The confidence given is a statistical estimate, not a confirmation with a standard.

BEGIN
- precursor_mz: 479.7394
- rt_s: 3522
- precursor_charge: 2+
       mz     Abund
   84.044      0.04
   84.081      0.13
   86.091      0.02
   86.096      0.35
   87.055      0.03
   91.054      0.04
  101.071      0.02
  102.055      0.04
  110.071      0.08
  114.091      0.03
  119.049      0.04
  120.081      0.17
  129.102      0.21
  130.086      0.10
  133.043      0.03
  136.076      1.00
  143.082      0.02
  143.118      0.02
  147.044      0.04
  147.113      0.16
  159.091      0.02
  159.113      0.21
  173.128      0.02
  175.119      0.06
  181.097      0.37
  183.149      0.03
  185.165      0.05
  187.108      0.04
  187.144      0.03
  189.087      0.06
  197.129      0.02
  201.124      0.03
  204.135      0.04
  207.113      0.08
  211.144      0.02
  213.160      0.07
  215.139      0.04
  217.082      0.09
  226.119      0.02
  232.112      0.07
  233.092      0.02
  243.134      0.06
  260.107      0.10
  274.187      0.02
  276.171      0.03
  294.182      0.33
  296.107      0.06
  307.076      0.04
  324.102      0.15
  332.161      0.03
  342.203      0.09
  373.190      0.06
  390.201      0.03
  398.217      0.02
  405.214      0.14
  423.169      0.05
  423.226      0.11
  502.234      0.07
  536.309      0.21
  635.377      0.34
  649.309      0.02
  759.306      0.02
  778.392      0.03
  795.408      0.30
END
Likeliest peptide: YC[Carbamidomethyl]VLEFK
Conf.: almost certain
Other contenders: none close
Modifications: carbamidomethylation on C2; Calculated mass: 957.4630 Da; Mass error: +1.3 ppm; Intensity explained: 73%; Protein match: RNA recognition motif-containing protein (TGME49_294710, A0A125YVJ3); Protein positions: 63-69; Species: Toxoplasma gondii; Measured neutral mass: 957.464 Da; Order taken from the database: none
Fragment matches:
84.04 imm E-H2O
84.08 imm K-NH3
86.10 imm L/I
102.06 imm E
120.08 imm F
129.10 y1-H2O
130.09 y1-NH3
133.04 imm C(cam)
136.08 imm Y
147.11 y1
185.17 int(VL-CO)
213.16 int(VL)
215.14 int(LE-CO)
232.11 int(C[Carbamidomethyl]V-CO)
243.13 int(LE)
260.11 int(C[Carbamidomethyl]V)
276.17 y2-H2O
294.18 y2
296.11 a2
324.10 b2
342.20 int(VLE)
373.19 int(C[Carbamidomethyl]VL)
390.20 int(LEF)
405.21 y3-H2O
423.17 b3
423.23 y3
502.23 int(C[Carbamidomethyl]VLE)
536.31 y4
635.38 y5
795.41 y6

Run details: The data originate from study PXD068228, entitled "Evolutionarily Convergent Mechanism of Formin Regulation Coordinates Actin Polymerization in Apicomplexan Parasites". Sample organism: Toxoplasma gondii ME49. Sample conditions: strain: ME49; extract: in-gel tryptic digest. Digestion: trypsin. The data come from Orbitrap Eclipse.